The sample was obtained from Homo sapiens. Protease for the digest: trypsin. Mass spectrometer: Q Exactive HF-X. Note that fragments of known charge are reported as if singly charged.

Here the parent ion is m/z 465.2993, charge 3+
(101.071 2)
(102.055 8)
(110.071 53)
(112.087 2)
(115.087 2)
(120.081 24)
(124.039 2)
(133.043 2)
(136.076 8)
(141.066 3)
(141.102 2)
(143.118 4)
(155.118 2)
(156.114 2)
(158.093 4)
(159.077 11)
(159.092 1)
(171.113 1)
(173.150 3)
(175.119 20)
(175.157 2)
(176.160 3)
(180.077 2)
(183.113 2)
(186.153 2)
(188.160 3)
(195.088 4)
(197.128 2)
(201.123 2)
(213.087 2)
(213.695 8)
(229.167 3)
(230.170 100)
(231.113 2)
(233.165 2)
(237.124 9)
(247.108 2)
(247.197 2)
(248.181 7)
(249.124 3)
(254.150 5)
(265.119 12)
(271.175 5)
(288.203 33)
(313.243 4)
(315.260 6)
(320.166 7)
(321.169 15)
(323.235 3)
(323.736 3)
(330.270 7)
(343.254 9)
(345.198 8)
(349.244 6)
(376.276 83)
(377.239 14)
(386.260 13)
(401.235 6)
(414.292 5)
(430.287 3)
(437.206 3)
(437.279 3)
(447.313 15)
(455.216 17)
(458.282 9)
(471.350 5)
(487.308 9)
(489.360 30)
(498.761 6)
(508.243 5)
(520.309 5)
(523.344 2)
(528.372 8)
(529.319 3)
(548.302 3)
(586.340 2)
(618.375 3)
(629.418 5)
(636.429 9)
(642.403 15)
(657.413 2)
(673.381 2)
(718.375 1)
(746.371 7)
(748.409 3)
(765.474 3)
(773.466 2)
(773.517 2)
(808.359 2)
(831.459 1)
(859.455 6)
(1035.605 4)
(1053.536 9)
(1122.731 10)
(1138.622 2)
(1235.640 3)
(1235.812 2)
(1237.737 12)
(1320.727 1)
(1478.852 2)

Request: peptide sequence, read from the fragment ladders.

A precursor at m/z 465.2993 with charge 3+ means a neutral mass of 1392.876 Da.

The y ions, taken from the C-terminus, build up from water plus a proton (19.018):
y1 376.276: +357.258 = K(+229.16)
y2 489.360: +113.084 = L/I
y3 636.429: +147.069 = F
y4 765.474: +129.045 = E
y5 1122.731: +357.257 = K(+229.16)
y6 1235.812: +113.081 = L/I
Beyond the last y ion, up to the whole peptide (MH+): 158.07 = a mass that would fit A + S, or G + T

b ladder as read from the N-terminus, with a proton (1.007) as the base:
b2 159.077: +158.070 = a mass that would fit A + S, or G + T
b4 629.418: +470.341 = a mass that would fit K(+229.16) + L/I

From these steps alone: [158.070 Da]LK(+229.16)EFLK(+229.16). Leu and Ile weigh the same, so both are written L.

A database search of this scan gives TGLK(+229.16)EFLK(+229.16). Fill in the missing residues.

158.070: TG, 158.069 by calculation
The whole peptide comes to 1392.875 Da, against 1392.876 measured.

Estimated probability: 99%
Peak annotations:
- 376.28: y1
- 489.36: y2
- 636.43: y3
- 765.47: y4
- 1122.73: y5
- 1235.81: y6
- 159.08: b2
- 629.42: b4
- 471.35: y2-H2O
- 141.07: b2-H2O
- 254.15: b3-H2O
- 528.37: int(GLK(+229.16))
- 657.41: int(GLK(+229.16)E)
- 102.06: E immonium
- 120.08: F immonium
- 230.17: cleaved tag